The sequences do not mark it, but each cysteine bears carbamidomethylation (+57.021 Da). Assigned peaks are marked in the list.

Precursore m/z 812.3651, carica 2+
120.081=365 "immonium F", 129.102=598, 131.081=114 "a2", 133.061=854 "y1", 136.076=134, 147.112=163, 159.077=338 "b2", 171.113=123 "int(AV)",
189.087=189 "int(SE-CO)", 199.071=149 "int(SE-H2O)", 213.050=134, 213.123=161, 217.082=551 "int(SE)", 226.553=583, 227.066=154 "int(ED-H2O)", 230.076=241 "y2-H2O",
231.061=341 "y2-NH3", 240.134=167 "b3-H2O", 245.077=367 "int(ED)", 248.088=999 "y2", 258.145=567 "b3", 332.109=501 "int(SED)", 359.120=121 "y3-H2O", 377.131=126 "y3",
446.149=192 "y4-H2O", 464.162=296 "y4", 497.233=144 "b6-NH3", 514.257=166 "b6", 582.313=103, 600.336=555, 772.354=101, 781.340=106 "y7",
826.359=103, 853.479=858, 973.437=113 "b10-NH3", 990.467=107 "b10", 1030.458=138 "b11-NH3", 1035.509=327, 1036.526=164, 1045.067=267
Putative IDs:
  SAVANATNNFGLSEDN	confident
Mods: none
Chemical formula: C66H102N20O28
Calculated mass: 1622.7172 Da
Precursor mass error: -1.0 ppm
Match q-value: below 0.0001
Protein match: Large ribosomal subunit protein uL22 (rplV, H9UD92)
Residues: 81-96
Protein's organism: Fervidobacterium pennivorans
Termini: one end was not made by the enzyme

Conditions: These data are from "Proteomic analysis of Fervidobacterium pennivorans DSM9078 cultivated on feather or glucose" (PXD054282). Species: Fervidobacterium pennivorans DSM 9078. Recorded for this sample: strain: DSM 9078; genome: CP003260. Proteolysis: trypsin. MS/MS acquired on Orbitrap Exploris 480.